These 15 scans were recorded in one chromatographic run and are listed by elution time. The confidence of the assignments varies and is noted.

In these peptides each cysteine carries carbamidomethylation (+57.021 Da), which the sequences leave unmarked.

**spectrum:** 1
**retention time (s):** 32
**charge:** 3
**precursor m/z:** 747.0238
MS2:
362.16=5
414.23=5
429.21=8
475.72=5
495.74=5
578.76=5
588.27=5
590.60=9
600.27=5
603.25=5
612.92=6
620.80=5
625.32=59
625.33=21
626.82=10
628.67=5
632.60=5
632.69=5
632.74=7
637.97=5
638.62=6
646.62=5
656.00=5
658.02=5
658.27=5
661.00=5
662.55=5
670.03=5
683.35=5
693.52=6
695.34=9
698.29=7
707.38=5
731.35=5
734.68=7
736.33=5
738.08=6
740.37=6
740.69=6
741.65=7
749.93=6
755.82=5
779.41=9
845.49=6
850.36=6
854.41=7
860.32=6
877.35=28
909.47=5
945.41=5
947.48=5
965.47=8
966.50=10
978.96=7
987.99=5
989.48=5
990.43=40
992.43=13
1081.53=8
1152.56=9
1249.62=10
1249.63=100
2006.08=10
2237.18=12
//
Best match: QHYDFGELPWGEFMEILK
Confidence: 0.90
Cleavages seen: 5 of 17 | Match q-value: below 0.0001 | Organism: Chryseobacterium nematophagum | Order taken from the database: Q1-E7, E12-K18
Labelled peaks: y10++ (625.32), b7-NH3+ (860.32), b7+ (877.35), y7+ (909.47), y8+ (966.50), y16-NH3++ (978.96), b8+ (990.43), y9+ (1152.56), y10+ (1249.63)

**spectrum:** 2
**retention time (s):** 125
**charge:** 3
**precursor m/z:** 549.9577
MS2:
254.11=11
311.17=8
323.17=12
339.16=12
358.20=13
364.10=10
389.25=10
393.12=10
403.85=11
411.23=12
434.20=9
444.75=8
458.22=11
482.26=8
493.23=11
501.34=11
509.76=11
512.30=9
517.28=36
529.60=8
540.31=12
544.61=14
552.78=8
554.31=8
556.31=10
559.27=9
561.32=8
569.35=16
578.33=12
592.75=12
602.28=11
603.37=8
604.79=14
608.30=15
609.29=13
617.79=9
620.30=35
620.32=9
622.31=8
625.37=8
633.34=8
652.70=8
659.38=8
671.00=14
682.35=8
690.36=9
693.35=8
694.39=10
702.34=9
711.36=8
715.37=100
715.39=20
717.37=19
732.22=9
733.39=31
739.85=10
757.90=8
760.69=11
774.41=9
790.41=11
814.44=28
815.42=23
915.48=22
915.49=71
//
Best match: FKAGDTITVYYEIK
Confidence: 0.90
Cleavages seen: 5 of 13 | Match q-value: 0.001 | Organism: Chryseobacterium nematophagum | Order taken from the database: F1-T6, E12-K14
Labelled peaks: b7-H2O++ (358.20), y3+ (389.25), y9-H2O++ (556.31), b6+ (620.30), y5+ (715.37), b7+ (733.39), y6+ (814.44), y7+ (915.49)

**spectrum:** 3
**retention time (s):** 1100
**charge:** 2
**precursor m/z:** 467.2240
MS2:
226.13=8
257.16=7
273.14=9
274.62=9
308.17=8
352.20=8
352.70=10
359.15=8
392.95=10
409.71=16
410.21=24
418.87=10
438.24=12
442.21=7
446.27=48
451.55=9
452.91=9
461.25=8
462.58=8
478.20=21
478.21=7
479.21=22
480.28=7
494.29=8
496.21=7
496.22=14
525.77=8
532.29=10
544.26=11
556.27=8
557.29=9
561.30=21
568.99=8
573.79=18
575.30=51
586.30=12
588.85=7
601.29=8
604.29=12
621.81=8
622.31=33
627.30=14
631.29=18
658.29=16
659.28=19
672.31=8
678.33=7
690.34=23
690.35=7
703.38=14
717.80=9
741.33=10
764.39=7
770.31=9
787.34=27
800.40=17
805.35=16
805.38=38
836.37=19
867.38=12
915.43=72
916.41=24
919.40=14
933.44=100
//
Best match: none found

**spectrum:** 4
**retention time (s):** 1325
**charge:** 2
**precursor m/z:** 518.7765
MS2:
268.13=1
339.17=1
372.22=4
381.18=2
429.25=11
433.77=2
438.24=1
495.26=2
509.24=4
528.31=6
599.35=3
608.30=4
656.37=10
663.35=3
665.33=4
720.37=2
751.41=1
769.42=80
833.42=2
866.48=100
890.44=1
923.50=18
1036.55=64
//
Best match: not identified

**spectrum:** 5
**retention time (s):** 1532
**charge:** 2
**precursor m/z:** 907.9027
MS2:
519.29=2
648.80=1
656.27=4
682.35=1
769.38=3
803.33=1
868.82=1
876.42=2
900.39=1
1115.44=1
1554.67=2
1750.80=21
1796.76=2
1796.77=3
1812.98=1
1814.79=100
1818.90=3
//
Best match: LM[Oxidation]EEHFNESYAETAK
Confidence: 0.90
Cleavages seen: 7 of 14 | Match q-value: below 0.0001 | Order taken from the database: L1-M2, N7-E8, A11-K15
Labelled peaks: y5+ (519.29), y11++ (648.80), b5+ (656.27), y6+ (682.35), y7+ (769.38), b6+ (803.33), b9-H2O+ (1115.44), y13+ (1554.67), parent+ (1814.79)

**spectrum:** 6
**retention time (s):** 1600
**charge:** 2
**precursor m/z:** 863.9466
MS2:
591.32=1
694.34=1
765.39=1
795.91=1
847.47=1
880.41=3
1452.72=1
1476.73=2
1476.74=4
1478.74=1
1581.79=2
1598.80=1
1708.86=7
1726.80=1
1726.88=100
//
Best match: HISINEADKQAMLEK
Confidence: 0.90
Cleavages seen: 5 of 14 | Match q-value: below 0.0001 | Organism: Chryseobacterium nematophagum | Order taken from the database: H1-I2, S3-E6, K9-Q10, A11-K15
Labelled peaks: y5+ (591.32), b6+ (694.34), b7+ (765.39), y7+ (847.47), b8+ (880.41), y13+ (1476.74), parent+ (1726.88)

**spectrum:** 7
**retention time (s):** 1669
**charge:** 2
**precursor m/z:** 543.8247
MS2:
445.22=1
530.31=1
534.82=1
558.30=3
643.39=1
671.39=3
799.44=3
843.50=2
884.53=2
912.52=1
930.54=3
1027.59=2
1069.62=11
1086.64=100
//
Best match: KMALNLLQR
Confidence: 0.80
Other contenders: another sequence or form [0.20]
Labelled peaks: parent-H2O++ (534.82), b5+ (558.30), y5+ (643.39), b6+ (671.39), a8+ (884.53), b8+ (912.52), parent+ (1086.64)

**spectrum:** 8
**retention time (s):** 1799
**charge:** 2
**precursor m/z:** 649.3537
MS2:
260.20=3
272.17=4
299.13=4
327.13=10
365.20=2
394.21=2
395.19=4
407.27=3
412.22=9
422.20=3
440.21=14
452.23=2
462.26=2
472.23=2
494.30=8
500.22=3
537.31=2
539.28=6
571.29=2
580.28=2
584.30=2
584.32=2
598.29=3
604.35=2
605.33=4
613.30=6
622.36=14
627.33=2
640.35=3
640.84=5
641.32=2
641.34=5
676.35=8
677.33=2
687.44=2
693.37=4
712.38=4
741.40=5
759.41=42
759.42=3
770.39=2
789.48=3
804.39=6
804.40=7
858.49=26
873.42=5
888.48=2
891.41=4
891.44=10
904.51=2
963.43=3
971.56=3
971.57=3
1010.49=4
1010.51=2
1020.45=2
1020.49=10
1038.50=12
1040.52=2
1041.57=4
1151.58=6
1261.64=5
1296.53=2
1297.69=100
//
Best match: unidentified

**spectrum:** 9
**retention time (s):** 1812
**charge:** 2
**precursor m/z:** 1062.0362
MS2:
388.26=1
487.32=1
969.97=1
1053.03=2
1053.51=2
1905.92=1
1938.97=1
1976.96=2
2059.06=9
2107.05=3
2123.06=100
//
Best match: ALNNLSTTDDHGM[Oxidation]HIVGLAK
Confidence: 0.90
Cleavages seen: 5 of 19 | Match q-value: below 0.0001 | Order taken from the database: A1-L2, N3-I15, G17-L18
Labelled peaks: y4+ (388.26), y5+ (487.32), y18++ (969.97), parent-H2O++ (1053.03), parent-NH3++ (1053.51), b18+ (1905.92), y18+ (1938.97), b19+ (1976.96), parent+ (2123.06)

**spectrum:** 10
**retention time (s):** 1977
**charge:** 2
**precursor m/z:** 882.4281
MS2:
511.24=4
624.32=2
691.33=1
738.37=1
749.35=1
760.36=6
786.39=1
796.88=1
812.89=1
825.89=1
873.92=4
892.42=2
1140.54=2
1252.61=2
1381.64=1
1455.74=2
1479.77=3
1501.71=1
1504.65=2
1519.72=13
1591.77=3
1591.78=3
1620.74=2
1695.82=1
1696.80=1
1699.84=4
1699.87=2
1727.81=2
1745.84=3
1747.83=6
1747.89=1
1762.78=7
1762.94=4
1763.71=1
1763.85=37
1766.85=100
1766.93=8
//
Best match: LMHEINYIM[Oxidation]DNNIK
Confidence: 0.90
Cleavages seen: 6 of 13 | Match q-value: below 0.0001 | Order taken from the database: H3-E4, Y7-N12, I13-K14
Labelled peaks: b4+ (511.24), b5+ (624.32), b6+ (738.37), y12++ (760.36), y13++ (825.89), parent-NH3++ (873.92), y9+ (1140.54), y12-H2O+ (1501.71), b12+ (1504.65), y12+ (1519.72), parent+ (1763.85)

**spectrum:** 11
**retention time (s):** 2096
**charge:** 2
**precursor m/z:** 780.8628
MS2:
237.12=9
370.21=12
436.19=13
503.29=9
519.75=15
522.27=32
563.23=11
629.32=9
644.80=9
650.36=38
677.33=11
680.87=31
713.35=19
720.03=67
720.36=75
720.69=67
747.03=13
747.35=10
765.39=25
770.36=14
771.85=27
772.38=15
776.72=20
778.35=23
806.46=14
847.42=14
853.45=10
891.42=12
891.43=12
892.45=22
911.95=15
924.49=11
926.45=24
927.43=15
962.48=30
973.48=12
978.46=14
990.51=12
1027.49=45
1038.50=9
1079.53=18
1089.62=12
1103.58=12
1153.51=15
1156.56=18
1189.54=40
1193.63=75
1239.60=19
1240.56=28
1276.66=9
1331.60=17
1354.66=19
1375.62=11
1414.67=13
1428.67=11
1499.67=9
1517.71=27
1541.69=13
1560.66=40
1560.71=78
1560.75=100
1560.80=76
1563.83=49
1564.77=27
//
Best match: ANSVFDNM[Oxidation]YTLNR
Confidence: 0.90
Cleavages seen: 5 of 12 | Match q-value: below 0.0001 | Organism: Chryseobacterium nematophagum | Order taken from the database: A1-N2, F5-D6, N7-Y9, T10-R13
Labelled peaks: y4+ (503.29), y10++ (644.80), parent-H2O++ (771.85), y7+ (927.43), y8-CH4SO+ (978.46), y9+ (1189.54), y11+ (1375.62), parent+ (1560.71)
Probable co-eluting peptide: NAPHTEQLVISDSWDKPYSR, 3+, precursor 781.72. Ions: y4+ (522.27), y5+ (650.36), y6+ (765.39), b7+ (778.35), b8+ (891.43), y8+ (1038.50), b10+ (1103.58), y10+ (1240.56)

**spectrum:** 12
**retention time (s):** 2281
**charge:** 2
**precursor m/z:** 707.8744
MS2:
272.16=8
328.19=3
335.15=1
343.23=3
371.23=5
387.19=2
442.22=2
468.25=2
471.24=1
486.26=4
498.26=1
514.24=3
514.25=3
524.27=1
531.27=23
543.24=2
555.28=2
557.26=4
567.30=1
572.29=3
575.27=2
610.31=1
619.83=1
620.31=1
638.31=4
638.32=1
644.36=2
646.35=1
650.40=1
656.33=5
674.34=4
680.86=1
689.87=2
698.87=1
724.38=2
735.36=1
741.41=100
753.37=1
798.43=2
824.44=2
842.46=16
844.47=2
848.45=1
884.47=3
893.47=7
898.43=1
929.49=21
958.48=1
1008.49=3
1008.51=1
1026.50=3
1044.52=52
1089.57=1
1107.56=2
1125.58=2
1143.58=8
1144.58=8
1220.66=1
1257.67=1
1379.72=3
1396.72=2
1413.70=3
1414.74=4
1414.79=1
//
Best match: TGLVMGGHTEITAK
Confidence: 0.60
Other contenders: another sequence or form [0.40]
Labelled peaks: b3+ (272.16), a4+ (343.23), b4+ (371.23), y10-NH3++ (514.25), y11++ (572.29), y12-H2O++ (619.83), y6-H2O+ (644.36), parent-H2O++ (698.87), b8-H2O+ (735.36), b8+ (753.37), y10-H2O+ (1026.50), y10+ (1044.52), y11-H2O+ (1125.58), y11+ (1143.58), y11+ isotope (1144.58), parent+ (1414.74)

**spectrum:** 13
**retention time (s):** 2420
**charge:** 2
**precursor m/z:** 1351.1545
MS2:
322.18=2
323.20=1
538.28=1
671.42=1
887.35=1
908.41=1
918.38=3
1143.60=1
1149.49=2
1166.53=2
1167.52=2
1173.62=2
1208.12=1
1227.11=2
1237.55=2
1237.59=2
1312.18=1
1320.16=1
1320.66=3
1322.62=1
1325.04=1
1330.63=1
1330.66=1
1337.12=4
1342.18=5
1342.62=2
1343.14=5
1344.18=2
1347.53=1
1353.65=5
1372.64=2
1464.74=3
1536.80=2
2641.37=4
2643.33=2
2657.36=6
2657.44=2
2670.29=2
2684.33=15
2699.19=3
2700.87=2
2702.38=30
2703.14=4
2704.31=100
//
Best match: YSNNNETIMVAPAGGFYSNPELGKK
Confidence: 0.60
Other contenders: another sequence or form [0.40]
Labelled peaks: y6+ (671.42), b8-H2O+ (918.38), b10-NH3+ (1149.49), b10+ (1166.53), b10+ isotope (1167.52), b11+ (1237.55), parent-NH3++ (1342.62), y14+ (1464.74)

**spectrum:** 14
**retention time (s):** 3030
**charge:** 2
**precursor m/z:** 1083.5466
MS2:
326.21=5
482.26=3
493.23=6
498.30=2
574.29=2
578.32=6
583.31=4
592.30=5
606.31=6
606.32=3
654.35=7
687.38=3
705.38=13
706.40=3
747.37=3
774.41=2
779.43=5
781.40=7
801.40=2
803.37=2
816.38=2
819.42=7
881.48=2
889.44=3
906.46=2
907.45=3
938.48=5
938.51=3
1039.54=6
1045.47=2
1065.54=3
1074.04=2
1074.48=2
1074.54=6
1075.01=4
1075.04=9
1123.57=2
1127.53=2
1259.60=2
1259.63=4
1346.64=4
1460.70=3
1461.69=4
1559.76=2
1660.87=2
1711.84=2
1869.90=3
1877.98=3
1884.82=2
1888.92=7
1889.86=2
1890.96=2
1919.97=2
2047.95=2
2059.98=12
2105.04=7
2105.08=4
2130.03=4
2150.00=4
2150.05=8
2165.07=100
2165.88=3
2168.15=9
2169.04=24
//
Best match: no peptide assigned
A peptide near this m/z would explain some peaks: IYTDLVNSGYTGVQATYTAK, 2+, precursor 1083.04. Ions: y4+ (482.26), b4+ (493.23), b5+ (606.31), y6+ (654.35), b6+ (705.38), y8+ (881.48), b8+ (906.46), y10+ (1039.54), y12+ (1259.63), y14+ (1460.70), y15+ (1559.76), y18+ (1888.92)

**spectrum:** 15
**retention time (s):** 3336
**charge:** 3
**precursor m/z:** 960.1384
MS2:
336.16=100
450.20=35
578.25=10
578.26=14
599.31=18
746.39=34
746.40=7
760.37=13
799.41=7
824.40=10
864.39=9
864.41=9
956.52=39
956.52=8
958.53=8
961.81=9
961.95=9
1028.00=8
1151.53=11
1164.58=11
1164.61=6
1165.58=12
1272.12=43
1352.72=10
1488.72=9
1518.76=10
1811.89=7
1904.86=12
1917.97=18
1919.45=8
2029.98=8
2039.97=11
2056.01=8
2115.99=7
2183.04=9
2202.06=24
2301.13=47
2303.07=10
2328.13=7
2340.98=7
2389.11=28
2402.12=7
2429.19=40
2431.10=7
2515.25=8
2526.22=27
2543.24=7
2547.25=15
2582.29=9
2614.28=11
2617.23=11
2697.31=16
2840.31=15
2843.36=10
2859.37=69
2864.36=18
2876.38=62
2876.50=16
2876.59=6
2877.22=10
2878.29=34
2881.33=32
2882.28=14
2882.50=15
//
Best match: AGKNEVFPIPLDAMNQSNGAFVQNPGY
Confidence: 0.90
Cleavages seen: 11 of 26 | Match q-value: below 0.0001 | Organism: Chryseobacterium nematophagum | Order taken from the database: A1-V6, P8-I9, P10-A13, M14-N15, Q16-A20, P25-G26
Labelled peaks: y3+ (336.16), y4+ (450.20), y5+ (578.25), b6+ (599.31), b7+ (746.39), b15++ (799.41), b9+ (956.52), b20++ (1028.00), b24++ (1272.12), b13+ (1352.72), y18-H2O+ (1904.86), y20-NH3+ (2115.99), b21+ (2202.06), b22+ (2301.13), b23+ (2429.19), a24+ (2515.25), b24-NH3+ (2526.22), b24+ (2543.24), b26+ (2697.31)

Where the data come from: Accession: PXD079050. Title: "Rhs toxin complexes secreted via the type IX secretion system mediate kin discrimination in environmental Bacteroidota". This sample is of Chryseobacterium nematophagum origin. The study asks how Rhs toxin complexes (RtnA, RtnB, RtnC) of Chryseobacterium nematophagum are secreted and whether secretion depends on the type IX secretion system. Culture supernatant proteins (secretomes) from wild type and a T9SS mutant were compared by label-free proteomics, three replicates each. Digest: trypsin. The instrument used was timsTOF HT.